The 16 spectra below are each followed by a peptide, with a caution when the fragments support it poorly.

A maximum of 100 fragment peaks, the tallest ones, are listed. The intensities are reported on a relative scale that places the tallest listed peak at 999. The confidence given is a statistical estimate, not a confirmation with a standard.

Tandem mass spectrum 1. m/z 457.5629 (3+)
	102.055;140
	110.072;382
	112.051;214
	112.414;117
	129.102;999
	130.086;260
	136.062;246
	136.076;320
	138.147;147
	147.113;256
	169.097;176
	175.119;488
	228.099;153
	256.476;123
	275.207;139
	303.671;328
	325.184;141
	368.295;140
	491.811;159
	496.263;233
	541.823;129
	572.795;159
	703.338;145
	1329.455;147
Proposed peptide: unknown

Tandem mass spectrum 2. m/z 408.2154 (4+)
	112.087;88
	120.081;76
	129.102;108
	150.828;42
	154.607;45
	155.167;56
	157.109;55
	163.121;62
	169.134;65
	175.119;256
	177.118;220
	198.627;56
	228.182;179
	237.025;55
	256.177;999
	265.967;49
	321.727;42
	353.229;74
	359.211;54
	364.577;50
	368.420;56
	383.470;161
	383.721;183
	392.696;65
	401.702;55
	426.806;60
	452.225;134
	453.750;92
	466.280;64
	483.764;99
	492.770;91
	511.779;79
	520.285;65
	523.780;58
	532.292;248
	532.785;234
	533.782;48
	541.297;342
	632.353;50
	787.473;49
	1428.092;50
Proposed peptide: unidentified

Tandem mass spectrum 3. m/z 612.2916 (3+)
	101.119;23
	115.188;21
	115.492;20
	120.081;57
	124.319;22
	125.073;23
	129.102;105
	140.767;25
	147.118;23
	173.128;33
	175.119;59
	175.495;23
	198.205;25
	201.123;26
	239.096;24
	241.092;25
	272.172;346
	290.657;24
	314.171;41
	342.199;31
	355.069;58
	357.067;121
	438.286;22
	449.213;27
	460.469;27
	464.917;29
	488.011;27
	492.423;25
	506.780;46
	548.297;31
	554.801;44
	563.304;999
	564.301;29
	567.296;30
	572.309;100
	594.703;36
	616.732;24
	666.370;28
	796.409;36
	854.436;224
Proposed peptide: unknown

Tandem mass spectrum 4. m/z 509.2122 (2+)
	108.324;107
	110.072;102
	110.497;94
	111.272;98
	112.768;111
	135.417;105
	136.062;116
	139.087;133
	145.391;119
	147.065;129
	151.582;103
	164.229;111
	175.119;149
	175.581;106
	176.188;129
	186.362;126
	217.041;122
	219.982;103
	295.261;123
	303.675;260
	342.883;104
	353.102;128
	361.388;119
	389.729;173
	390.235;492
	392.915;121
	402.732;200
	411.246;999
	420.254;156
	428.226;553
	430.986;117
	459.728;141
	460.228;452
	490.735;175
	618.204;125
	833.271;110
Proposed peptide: not identified

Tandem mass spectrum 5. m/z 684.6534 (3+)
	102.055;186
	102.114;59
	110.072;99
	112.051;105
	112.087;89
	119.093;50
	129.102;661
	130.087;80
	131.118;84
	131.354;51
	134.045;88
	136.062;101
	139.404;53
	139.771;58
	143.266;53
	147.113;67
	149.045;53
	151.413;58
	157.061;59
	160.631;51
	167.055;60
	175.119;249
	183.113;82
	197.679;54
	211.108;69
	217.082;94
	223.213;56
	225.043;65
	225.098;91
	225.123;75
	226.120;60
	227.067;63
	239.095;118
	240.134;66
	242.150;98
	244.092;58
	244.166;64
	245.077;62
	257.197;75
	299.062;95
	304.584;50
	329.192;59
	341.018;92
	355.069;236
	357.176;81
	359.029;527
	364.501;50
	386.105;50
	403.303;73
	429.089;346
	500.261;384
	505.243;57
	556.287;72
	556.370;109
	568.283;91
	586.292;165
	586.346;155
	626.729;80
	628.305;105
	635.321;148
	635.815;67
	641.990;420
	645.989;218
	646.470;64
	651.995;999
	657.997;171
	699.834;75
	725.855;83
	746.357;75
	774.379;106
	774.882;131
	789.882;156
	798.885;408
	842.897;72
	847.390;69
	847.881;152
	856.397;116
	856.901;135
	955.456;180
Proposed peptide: no peptide assigned

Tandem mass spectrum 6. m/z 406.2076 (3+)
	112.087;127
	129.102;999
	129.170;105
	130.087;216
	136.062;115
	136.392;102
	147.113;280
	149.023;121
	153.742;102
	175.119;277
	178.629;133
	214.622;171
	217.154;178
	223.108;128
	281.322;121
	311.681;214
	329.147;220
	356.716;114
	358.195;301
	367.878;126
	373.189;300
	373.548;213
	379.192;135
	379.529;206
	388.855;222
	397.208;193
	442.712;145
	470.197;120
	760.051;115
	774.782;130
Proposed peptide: no reliable match

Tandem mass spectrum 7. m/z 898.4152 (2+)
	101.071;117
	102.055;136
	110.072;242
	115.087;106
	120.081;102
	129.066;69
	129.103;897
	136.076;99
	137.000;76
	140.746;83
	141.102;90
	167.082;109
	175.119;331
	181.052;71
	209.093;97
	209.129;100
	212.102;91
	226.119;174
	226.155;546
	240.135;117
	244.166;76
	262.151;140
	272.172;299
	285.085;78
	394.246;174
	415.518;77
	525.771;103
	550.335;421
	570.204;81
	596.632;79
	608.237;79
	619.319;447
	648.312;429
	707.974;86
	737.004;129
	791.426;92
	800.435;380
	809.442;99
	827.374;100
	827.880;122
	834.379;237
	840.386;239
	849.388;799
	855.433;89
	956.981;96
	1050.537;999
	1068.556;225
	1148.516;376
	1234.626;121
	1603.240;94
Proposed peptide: unidentified

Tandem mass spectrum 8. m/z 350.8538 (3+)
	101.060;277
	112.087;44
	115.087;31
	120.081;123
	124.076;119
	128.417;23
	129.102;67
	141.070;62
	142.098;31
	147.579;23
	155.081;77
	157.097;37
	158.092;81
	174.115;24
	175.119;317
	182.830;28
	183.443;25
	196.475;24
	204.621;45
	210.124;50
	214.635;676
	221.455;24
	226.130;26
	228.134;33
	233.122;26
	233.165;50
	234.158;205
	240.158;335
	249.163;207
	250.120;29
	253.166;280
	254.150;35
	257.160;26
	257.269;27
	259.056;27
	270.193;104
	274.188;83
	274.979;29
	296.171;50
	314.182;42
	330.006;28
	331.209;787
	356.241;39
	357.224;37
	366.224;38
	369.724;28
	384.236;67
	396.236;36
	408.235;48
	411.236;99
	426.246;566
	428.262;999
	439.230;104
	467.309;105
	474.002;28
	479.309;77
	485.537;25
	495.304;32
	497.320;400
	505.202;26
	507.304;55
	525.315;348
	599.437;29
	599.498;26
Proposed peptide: LRSS(ph)VPGVR, probability 80%; or LRS(ph)SVPGVR, probability 15%
Assigned peaks for the leading candidate: 428.262 (y4); 331.209 (y3); 214.635 (y4^2); 426.246 (b4-H3PO4); 525.315 (b5-H3PO4); 175.119 (y1); 253.166 (b2-NH3); 270.193 (b2); 411.236 (y4-NH3); 274.188 (y2); 158.092 (y1-NH3); 155.081 (internal PG); 129.102 (internal GV-CO); 112.087 (imm. R-NH3); 314.182 (y3-NH3); 357.224 (b3); 157.097 (internal GV); 254.150 (internal VPG); 257.160 (y2-NH3)

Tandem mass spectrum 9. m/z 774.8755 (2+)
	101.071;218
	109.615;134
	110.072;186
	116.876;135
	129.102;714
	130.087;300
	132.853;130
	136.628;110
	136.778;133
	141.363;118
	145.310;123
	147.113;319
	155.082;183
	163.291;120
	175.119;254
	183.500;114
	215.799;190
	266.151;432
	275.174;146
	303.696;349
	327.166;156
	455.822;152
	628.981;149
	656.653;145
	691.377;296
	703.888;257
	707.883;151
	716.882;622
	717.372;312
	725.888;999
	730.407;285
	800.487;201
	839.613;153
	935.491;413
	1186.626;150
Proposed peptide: unknown

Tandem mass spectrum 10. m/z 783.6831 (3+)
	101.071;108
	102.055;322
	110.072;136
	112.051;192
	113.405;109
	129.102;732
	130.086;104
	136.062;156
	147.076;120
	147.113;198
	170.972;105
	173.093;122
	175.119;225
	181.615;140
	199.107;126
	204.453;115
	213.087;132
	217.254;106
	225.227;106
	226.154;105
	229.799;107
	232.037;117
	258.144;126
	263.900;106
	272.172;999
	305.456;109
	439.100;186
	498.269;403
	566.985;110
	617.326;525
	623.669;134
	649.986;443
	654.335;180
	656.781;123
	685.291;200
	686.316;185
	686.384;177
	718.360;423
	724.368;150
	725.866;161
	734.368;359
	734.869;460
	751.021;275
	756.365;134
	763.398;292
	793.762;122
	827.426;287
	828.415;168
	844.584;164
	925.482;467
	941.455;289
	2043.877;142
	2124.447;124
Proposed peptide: unknown

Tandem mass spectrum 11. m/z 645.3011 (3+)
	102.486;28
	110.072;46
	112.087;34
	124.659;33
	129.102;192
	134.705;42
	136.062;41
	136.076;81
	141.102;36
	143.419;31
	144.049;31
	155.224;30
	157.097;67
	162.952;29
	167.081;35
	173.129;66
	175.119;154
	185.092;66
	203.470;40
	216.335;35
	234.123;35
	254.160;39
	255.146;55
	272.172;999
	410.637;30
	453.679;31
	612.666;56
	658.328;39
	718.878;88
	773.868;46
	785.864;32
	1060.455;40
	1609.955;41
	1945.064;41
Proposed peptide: unknown

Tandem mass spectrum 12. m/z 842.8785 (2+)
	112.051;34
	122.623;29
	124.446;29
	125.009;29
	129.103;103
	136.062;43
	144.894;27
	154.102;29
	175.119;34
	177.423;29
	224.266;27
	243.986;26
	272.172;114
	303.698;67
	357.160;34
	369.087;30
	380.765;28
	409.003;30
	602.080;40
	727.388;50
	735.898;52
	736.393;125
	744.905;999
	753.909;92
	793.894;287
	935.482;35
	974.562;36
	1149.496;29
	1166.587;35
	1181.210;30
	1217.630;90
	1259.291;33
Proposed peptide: unassigned

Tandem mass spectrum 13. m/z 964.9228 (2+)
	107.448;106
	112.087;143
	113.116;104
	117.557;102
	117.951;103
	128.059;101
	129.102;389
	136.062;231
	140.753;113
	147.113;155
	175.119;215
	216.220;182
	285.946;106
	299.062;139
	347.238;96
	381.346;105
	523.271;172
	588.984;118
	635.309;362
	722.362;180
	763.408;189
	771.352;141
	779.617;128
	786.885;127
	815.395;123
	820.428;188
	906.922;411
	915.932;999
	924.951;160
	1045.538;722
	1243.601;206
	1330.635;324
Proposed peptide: SNGELSES(ph)PGAGKGASGSTR, probability 95%; or SNGELS(ph)ESPGAGKGASGSTR, probability 5%
Assigned peaks for the leading candidate: 915.932 (parent-H3PO4^2); 1045.538 (y12); 635.309 (y7); 1330.635 (y15-H3PO4); 175.119 (y1); 1243.601 (y14-H3PO4); 763.408 (y8); 820.428 (y9); 722.362 (y16-H3PO4^2); 523.271 (y12^2); 112.087 (imm. R-NH3); 771.352 (y16^2); 786.885 (y17-H3PO4^2); 815.395 (y18-H3PO4^2)

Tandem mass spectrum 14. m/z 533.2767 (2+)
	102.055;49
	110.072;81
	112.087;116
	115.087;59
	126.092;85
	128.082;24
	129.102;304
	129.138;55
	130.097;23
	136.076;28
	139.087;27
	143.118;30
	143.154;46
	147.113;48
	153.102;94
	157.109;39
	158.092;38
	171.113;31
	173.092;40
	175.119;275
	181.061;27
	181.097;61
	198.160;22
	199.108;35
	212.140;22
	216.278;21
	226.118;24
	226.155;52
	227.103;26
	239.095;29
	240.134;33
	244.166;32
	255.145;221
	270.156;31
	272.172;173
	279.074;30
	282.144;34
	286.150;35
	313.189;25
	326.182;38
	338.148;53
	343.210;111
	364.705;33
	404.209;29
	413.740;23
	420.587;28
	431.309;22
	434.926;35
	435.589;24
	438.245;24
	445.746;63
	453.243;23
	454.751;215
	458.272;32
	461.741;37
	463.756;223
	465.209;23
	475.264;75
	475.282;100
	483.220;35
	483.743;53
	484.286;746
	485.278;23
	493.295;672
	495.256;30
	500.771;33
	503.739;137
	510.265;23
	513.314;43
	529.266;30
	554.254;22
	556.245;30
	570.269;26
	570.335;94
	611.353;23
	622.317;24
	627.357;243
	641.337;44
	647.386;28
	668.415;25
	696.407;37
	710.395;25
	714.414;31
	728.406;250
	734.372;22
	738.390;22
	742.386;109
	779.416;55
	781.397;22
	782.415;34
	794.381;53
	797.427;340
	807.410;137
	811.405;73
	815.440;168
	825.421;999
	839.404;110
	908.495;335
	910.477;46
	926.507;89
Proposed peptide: unknown

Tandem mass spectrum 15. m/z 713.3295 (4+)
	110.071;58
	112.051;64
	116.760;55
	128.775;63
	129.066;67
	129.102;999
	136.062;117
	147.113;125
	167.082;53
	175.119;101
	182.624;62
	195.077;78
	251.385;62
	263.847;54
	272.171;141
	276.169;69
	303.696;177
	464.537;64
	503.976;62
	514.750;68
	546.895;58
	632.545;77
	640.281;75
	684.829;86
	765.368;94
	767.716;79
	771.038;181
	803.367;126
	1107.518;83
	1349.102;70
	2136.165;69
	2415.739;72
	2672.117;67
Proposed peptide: unassigned

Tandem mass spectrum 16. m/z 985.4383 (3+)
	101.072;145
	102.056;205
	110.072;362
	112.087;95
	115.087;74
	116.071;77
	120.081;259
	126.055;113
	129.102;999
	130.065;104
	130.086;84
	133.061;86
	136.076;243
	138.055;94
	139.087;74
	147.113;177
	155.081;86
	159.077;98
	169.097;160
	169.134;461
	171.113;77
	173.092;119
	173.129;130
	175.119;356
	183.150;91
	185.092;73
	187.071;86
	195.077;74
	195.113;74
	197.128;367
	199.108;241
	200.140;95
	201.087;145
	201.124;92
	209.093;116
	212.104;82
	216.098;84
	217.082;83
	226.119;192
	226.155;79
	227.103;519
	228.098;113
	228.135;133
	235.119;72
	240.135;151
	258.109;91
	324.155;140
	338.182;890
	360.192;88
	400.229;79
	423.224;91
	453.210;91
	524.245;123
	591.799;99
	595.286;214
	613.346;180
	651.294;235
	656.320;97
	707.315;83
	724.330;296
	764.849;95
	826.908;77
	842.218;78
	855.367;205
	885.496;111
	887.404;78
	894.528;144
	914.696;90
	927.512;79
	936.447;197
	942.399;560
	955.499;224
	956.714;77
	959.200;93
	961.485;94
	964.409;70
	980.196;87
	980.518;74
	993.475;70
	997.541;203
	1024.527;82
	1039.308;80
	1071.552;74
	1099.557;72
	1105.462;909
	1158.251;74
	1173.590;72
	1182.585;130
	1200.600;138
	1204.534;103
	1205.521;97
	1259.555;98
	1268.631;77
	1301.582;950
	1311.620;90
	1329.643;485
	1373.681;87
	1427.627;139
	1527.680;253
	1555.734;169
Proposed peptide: AELS(ph)YRGPVSGTEPEPVYSMEAADYR, probability 90%; or AELSYRGPVS(ph)GTEPEPVYSMEAADYR, probability 5%
Assigned peaks for the leading candidate: 1301.582 (y11); 1105.462 (y9); 338.182 (y2); 942.399 (y8); 227.103 (internal EP); 1329.643 (b13-H3PO4); 169.134 (internal PV-CO); 197.128 (internal PV); 175.119 (y1); 724.330 (y6); 1527.680 (y13); 136.076 (imm. Y); 199.108 (internal EP-CO); 651.294 (y11^2); 955.499 (b9-H3PO4); 595.286 (y5); 855.367 (y7); 102.056 (imm. E); 1555.734 (b15-H3PO4); 201.087 (b2); 324.155 (internal PEP); 1427.627 (b13); 1200.600 (b12-H3PO4); 524.245 (y4); 173.092 (a2); 209.093 (internal EP-H2O); 1204.534 (y10); 159.077 (internal GT); 1205.521 (y10 iso1); 112.087 (imm. R-NH3); 258.109 (internal AAD); 453.210 (y3); 423.224 (internal PEPV); 360.192 (internal PVY); 155.081 (internal GP); 187.071 (internal AD); 707.315 (internal PVYSME); 826.908 (b16-H3PO4^2); 1099.557 (b11-H3PO4)

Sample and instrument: Sample species: Homo sapiens. Instrument: Q Exactive HF.